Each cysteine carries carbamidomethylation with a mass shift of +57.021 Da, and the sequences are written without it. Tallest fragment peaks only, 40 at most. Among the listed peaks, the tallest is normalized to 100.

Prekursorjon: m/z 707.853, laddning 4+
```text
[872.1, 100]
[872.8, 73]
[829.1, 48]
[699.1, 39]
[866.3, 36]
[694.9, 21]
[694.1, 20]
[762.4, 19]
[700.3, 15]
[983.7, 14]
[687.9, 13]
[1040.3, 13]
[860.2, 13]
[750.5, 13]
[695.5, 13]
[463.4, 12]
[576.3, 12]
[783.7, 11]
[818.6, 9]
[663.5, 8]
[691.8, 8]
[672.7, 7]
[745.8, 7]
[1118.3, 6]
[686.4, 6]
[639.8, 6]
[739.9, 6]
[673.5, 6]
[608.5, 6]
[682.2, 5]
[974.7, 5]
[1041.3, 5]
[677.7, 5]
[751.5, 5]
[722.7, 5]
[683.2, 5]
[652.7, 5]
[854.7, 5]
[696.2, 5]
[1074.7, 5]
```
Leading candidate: SQESLTEHPSEM(ox)LKPAPSISSISQTK
Est. probability: 99%
Alternatives: none
Chemical formula: C119H198N32O45S
Calculated monoisotopic mass: 2827.3910 Da
Matched intensity: 45%
Bond coverage: 12 of 25
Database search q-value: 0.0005
Protein match: Neurobeachin (Nbea, Q9EPN1)
Position in protein: 1704-1729
Organism: Mus musculus
Observed mass: 2827.383 Da
Fragment ions: 872.1 [y24^3]; 829.1 [y23^3]; 762.4 [y21^3]; 983.7 [b18^2]; 1040.3 [b19^2]; 750.5 [y7]; 463.4 [y4]; 576.3 [y5]; 818.6 [b23^3]; 663.5 [y6]; 672.7 [y13^2]; 639.8 [y18^3]; 608.5 [y12^2]; 751.5 [y7 M+1]; 1074.7 [b20-18^2]

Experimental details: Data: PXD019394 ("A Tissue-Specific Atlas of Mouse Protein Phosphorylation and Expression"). Sample species: Mus musculus. Digestion protease: trypsin. The mass spectrometer used was LTQ Orbitrap, with CID as the fragmentation method. Fragments were measured at unit resolution, so match them within 0.5 m/z.